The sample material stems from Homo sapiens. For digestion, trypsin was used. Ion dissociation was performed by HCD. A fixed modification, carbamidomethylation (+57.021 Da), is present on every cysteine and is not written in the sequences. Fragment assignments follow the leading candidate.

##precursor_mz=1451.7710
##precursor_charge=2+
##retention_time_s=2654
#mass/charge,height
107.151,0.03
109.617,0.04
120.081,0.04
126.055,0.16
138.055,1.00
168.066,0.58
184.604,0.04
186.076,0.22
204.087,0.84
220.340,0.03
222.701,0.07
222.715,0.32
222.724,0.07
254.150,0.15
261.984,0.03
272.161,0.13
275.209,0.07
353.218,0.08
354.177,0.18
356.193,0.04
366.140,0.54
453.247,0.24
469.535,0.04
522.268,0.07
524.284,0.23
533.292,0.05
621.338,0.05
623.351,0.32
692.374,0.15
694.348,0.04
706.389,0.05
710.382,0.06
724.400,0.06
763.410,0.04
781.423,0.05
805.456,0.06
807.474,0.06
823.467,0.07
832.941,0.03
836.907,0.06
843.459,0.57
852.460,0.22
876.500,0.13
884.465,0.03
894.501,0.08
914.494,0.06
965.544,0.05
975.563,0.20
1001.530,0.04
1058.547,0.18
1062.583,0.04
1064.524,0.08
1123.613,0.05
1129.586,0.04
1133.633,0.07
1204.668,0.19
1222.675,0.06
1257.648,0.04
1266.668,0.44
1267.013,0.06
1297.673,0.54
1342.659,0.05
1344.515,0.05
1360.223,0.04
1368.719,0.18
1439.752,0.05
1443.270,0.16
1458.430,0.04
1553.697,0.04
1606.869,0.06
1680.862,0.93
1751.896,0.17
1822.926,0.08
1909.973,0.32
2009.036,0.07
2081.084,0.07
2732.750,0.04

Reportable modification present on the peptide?
No reportable modification.

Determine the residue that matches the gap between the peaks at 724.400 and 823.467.
Delta = 99.067; match: valine (V) (residue mass 99.068).

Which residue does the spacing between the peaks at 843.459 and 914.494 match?
The spacing comes out at 71.035. That corresponds to alanine (A), residue mass 71.037.

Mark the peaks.
254.15 (b3-H2O), 272.16 (b3), 275.21 (y2), 353.22 (b4-H2O), 354.18 (PAGGA internal), 453.25 (PAGGAV internal), 533.29 (y4), 706.39 (b9-H2O), 724.40 (b9), 805.46 (b10-H2O), 823.47 (b10), 843.46 (y8), 876.50 (b11-H2O), 894.50 (b11), 914.49 (y9), 975.56 (b12-H2O), 1001.53 (y10), 1058.55 (y11), 1062.58 (b13-H2O), 1129.59 (y12), 1133.63 (b14-H2O), 1204.67 (b15-H2O), 1222.68 (b15), 1257.65 (y30-H2O++), 1266.67 (y30++), 1297.67 (y14), 1368.72 (y15), 1439.75 (y16), 1443.27 (parent-NH3++), 1680.86 (y19), 1751.90 (y20), 1822.93 (y21), 1909.97 (y22), 2009.04 (y23)

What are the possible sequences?
LASVPAGGAVAVSAAPGSAAPAAGSAPAAAEEKK, 0.99